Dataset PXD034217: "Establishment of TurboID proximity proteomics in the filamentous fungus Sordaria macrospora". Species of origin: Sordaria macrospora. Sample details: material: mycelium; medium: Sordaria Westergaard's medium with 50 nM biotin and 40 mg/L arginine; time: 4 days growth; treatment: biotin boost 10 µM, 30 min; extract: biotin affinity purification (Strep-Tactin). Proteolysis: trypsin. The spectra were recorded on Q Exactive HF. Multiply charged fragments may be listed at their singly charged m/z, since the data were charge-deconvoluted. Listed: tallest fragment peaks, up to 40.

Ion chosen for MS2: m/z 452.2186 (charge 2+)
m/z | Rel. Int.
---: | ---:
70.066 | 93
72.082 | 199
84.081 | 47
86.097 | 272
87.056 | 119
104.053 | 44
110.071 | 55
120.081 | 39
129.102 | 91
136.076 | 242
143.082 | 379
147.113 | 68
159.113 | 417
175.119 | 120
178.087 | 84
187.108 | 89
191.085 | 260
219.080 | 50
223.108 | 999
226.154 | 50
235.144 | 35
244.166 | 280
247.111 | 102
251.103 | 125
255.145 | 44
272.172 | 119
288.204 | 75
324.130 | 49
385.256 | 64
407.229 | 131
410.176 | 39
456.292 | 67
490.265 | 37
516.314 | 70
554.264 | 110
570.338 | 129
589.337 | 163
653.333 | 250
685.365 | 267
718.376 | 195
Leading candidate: SMDNALPR
Conf.: highly likely, 90%
PTMs: none | Explained intensity: 27% | Backbone bonds with an ion: 6 of 7 | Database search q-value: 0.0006 | From protein: Carboxypeptidase (SMACR_01911, A0A8S8ZX07) | Neutral mass: 902.423 Da | Residues whose order the peaks leave open: S1-M2
Fragment assignments: 70.07 P immonium | 86.10 L/I immonium | 87.06 N immonium | 104.05 M immonium | 175.12 y1 | 191.09 a2 | 219.08 b2 | 255.15 y2-NH3 | 272.17 y2 | 385.26 y3 | 456.29 y4 | 570.34 y5 | 685.37 y6